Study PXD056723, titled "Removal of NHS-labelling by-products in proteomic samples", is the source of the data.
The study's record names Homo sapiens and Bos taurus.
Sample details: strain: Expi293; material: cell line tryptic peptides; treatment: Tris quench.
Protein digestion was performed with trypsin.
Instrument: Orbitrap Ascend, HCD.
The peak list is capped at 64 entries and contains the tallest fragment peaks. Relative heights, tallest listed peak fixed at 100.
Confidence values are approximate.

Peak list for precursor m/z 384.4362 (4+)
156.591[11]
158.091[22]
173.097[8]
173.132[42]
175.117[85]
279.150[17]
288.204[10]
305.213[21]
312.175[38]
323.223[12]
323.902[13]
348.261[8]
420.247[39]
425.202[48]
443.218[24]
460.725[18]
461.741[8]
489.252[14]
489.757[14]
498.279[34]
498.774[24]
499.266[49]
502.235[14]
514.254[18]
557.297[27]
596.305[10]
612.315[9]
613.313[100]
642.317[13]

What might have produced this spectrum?
[TMTpro]-DHYEATAMHR (99%)

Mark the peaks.
y2^2 at 156.591, y1-NH3 at 158.091, y1 at 175.117, b2^2 at 279.150, intact tag at 305.213, y2 at 312.175, b1 at 420.247, b4^2 at 425.202, y3 at 443.218, b5^2 at 460.725, b6-H2O^2 at 502.235, y4 at 514.254, b2 at 557.297

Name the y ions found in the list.
y1, y2, y3 and y4.

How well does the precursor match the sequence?
The m/z should be 384.4403 in theory, so the error is -10.5 ppm.